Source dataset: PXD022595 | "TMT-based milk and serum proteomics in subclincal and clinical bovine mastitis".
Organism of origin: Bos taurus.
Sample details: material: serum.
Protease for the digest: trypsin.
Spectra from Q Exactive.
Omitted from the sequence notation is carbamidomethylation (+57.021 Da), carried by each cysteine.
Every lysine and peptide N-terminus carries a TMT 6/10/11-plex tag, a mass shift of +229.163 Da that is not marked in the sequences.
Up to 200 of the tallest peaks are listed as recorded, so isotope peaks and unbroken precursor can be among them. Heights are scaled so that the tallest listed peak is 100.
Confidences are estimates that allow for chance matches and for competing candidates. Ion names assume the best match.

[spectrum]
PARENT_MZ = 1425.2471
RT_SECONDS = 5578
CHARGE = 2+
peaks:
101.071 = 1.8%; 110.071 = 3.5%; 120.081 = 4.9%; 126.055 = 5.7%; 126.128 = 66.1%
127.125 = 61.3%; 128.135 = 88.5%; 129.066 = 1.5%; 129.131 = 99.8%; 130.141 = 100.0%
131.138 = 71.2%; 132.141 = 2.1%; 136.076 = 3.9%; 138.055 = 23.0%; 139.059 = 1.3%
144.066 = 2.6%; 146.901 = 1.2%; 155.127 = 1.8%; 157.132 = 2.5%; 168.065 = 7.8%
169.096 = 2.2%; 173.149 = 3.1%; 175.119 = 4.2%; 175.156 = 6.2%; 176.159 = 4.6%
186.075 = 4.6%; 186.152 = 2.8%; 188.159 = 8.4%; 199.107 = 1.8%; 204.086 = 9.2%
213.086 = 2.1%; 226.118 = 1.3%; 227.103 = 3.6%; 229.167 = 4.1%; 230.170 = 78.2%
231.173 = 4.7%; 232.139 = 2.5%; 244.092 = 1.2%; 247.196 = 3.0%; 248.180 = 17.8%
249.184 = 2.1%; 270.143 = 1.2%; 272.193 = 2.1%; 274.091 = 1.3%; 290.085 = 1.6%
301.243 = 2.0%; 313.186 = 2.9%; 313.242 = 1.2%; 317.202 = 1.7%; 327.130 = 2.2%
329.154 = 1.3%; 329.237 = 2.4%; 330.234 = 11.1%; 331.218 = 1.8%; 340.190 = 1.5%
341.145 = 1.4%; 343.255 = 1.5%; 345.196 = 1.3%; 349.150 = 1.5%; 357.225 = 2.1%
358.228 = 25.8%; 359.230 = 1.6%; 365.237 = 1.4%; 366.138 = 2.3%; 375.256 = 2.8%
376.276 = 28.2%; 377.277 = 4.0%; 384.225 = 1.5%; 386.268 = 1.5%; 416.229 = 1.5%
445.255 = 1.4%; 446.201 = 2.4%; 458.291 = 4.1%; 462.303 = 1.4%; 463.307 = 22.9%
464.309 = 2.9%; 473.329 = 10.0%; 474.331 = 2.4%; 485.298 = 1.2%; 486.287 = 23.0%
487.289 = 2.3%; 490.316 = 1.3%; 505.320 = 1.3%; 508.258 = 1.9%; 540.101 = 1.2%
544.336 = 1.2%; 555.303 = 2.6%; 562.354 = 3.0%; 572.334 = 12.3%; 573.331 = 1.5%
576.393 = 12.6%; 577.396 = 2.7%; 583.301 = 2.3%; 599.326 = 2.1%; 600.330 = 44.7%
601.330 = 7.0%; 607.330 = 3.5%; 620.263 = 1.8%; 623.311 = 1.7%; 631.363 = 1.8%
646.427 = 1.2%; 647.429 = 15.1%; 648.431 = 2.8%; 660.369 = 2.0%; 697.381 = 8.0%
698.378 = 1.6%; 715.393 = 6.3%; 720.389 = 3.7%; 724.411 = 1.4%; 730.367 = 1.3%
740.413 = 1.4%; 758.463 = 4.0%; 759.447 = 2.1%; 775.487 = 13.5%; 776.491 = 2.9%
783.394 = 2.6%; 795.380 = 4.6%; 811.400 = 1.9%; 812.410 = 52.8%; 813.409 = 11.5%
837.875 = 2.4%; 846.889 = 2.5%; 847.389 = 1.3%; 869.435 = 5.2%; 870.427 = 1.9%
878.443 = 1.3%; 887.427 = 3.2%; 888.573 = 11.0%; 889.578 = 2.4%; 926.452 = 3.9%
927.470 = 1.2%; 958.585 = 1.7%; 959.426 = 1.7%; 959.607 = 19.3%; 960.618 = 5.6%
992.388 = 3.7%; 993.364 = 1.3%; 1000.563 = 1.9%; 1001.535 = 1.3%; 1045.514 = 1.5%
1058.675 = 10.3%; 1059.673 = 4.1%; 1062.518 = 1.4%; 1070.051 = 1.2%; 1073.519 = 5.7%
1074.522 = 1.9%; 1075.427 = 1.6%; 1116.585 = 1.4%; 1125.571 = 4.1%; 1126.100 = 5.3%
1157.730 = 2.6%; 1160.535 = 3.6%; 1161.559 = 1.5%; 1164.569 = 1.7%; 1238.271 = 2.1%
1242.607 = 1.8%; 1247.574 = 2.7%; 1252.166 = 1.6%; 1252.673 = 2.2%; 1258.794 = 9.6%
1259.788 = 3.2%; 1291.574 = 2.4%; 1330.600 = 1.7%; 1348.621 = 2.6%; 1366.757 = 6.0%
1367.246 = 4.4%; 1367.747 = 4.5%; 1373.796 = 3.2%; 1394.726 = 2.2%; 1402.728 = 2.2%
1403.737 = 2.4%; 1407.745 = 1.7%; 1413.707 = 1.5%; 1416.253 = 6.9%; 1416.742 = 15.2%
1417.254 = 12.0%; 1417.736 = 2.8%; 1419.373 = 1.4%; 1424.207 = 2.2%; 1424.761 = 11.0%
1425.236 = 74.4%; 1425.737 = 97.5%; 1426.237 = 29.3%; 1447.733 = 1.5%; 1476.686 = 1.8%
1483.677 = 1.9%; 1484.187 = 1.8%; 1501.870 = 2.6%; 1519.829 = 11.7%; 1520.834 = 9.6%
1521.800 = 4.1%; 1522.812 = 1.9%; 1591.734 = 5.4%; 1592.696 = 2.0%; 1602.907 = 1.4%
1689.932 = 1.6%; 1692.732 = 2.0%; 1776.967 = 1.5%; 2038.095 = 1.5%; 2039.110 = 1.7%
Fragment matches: y(1) +K 376.276 | y(2) +S 463.307 | y(3) +L 576.393 | y(4) +A 647.429 | y(5) +Q 775.487 | y(6) +L 888.573 | y(7) +A 959.607 | y(8) +V 1058.675 | y(10) +TV 1258.794 | y(12) +QD 1501.870 | y(18) 2038.095 | b(1) +Q 358.228 | b(2) +Q 486.287 | b(3) +N 600.330 | b(4) +P 697.381 | b(5) +N[+0.9840] 812.410 | b(6) +G 869.435 | b(7) +G 926.452 | b(8) +F 1073.519 | b(10) +SS 1247.574 | b(11) +T 1348.621 | b(12) +Q 1476.686 | y(5)-NH3 758.463 | y(20)-H2O++ 1116.585 | b(3)-NH3 583.301 | b(5)-NH3 795.380 | a(1) 330.234 | a(2) 458.291 | a(3) 572.334 | p-H2O++ 1416.253 | p-NH3++ 1416.742 | int(PN[+0.9840]) 213.086 | int(QD) 244.092 | int(ALQ) 313.186 | int(NPN[+0.9840]) 327.130 | int(GGFS) 349.150 | int(ALQA) 384.225 | immonium Q 101.071 | immonium F 120.081 | intact tag 230.170 | reporter 126.128 | reporter 127.125 | reporter 128.135 | reporter 129.131 | reporter 130.141 | reporter 131.138 | reporter isotope 132.141 | intact tag isotope 231.173 | b(1) isotope 359.230 | y(1) isotope 377.277 | y(2) isotope 464.309 | b(2) isotope 487.289 | y(3) isotope 577.396 | b(3) isotope 601.330 | y(4) isotope 648.431 | b(4) isotope 698.378 | y(5) isotope 776.491 | b(5) isotope 813.409 | y(6) isotope 889.578 | y(7) isotope 960.618 | y(8) isotope 1059.673 | b(8) isotope 1074.522 | y(10) isotope 1259.788 | p-NH3++ isotope 1417.254 | y(18) isotope 2039.110
Putative peptide: QQNPN[+0.9840]GGFSSTQDTVVALQALSK
Probability: 99%
Competing matches: -
Formula: C117[13C]8H203N31[15N]2O42 | Theoretical neutral mass: 2848.4972 Da | Precursor mass error: -6.2 ppm | Bonds covered: 20 of 22 | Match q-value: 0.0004 | Source protein: Pregnancy zone protein (LOC506828, F1MJK3) | Observed mass: 2848.480 Da